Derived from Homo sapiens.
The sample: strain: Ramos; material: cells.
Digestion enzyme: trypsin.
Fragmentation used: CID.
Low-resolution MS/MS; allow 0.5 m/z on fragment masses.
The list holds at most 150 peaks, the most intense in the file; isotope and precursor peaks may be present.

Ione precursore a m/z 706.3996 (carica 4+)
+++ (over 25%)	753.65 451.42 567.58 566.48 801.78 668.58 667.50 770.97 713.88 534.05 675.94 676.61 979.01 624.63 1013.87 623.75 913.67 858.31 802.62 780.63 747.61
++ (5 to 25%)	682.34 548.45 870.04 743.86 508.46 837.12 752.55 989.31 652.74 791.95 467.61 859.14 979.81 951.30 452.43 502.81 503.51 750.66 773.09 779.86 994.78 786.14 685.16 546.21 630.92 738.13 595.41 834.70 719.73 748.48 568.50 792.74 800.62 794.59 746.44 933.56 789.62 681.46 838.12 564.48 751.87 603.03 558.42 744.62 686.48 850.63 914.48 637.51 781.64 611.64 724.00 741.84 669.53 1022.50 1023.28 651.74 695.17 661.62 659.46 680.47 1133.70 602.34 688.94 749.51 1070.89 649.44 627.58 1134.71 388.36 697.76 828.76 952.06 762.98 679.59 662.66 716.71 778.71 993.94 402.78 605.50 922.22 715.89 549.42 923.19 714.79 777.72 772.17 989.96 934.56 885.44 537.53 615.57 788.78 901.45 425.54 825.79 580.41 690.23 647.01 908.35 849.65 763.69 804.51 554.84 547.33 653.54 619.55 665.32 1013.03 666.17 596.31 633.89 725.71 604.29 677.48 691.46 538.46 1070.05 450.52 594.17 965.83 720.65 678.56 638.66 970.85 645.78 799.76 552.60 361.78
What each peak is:
| m/z | ion |
|---|---|
| 451.42 | y1 |
| 566.48 | y2 |
| 667.50 | y3 |
| 780.63 | y4 |
| 804.51 | b4 |
| 933.56 | b5 |
| 1133.70 | b7 |
| 567.58 | b7++ |
| 801.78 | b11++ |
| 858.31 | b12++ |
| 452.43 | y1 iso1 |
| 781.64 | y4 iso1 |
| 934.56 | b5 iso1 |
Putative IDs:
1. (+304.21)-LQEEEAELQQVLQLSLTDK(+304.21) (0.90)
PTMs: a TMTpro tag on the N-terminus and a TMTpro tag on K19; Chemical formula: C111[13C]14H210N26[15N]4O42; Monoisotopic mass: 2821.5570 Da; Precursor mass error: +4.4 ppm; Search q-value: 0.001; Protein: Ankyrin repeat domain-containing protein 13A (ANKRD13A, Q8IZ07); Precursor neutral mass: 2821.569 Da